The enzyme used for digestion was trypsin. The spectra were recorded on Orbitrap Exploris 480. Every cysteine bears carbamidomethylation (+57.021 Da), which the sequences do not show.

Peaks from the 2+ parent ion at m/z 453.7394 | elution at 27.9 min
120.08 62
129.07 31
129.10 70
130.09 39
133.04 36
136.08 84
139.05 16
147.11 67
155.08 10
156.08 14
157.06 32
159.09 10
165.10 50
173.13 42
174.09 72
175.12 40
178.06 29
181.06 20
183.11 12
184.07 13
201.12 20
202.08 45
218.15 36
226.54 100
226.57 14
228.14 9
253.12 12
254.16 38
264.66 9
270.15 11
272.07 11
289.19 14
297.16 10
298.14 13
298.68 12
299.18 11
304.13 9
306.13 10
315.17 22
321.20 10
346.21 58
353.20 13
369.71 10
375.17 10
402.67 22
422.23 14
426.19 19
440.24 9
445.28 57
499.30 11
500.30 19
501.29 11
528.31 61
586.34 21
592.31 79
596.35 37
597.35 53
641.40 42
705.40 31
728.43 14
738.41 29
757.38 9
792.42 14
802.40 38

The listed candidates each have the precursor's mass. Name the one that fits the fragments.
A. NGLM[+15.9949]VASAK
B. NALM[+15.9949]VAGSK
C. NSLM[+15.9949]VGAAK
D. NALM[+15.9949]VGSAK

Pick C, NSLM[+15.9949]VGAAK. Counting the matched b and y ions gives 3 for A, 2 for B, 11 for C and 3 for D.

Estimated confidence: 0.99
Fragment ions: 129.10 [y1-H2O+] | 130.09 [y1-NH3+] | 147.11 [y1+] | 174.09 [a2+] | 184.07 [b2-H2O+] | 201.12 [y2-NH3+] | 202.08 [b2+] | 218.15 [y2+] | 228.14 [internal VGA] | 289.19 [y3+] | 297.16 [b3-H2O+] | 298.14 [b3-NH3+] | 304.13 [internal M[+15.9949]VG] | 315.17 [b3+] | 321.20 [y7-CH4SO++] | 346.21 [y4+] | 353.20 [y7++] | 375.17 [internal M[+15.9949]VGA] | 445.28 [y5+] | 528.31 [y6-CH4SO+] | 592.31 [y6+] | 641.40 [y7-CH4SO+] | 705.40 [y7+] | 728.43 [y8-CH4SO+] | 792.42 [y8+]